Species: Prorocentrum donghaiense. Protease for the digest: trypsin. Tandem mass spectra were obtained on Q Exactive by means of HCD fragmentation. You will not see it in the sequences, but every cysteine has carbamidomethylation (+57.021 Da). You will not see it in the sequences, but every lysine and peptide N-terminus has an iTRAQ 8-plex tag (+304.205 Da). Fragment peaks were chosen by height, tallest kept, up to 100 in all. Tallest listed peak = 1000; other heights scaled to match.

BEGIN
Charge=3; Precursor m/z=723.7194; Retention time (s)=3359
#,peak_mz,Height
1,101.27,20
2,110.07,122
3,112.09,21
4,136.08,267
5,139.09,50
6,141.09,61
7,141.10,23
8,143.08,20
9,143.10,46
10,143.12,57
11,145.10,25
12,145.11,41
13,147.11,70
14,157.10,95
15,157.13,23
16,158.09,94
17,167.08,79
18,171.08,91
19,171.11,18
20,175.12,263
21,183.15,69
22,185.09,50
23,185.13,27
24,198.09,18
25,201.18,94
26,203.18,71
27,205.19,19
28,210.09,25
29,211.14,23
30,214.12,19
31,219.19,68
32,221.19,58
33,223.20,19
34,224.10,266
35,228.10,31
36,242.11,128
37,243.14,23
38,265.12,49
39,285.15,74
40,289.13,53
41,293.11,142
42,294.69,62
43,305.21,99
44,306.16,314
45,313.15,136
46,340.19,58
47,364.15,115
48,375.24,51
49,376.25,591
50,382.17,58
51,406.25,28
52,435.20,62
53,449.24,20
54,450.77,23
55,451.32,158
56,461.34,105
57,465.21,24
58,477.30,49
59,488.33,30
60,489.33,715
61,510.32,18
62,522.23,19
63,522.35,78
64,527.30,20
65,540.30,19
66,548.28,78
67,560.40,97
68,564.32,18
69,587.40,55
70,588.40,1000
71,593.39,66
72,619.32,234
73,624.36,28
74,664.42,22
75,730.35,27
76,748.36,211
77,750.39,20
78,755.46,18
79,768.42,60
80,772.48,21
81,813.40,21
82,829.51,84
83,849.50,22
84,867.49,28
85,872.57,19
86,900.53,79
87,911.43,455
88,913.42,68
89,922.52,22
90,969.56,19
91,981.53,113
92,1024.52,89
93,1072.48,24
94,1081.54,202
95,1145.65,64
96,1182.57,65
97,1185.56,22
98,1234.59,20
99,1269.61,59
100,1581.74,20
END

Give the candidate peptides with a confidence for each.
AIVPSGASTGIYEALEMR
Confidence in the match: confident, 99%

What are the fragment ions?
imm R-NH3 112.09, imm Y 136.08, int GI-CO 143.12, int PS-CO 157.10, int AL-CO 157.13, y1-NH3 158.09, int PS-H2O 167.08, int GI 171.11, y1 175.12, int PS 185.09, int AL 185.13, int PSG-H2O 224.10, int PSG 242.11, int LE 243.14, int YE-CO 265.12, y2-NH3 289.13, int YE 293.11, y2 306.16, int PSGA 313.15, int YEA 364.15, b1 376.25, y3 435.20, a2 461.34, b2 489.33, y4 548.28, a3 560.40, b3 588.40, y5 619.32, y6-H2O 730.35, y6 748.36, b5 772.48, b6 829.51, b7 900.53, y7 911.43, b8-H2O 969.56, y8 1024.52, y9 1081.54, b10 1145.65, y10 1182.57, y11 1269.61, y15 1581.74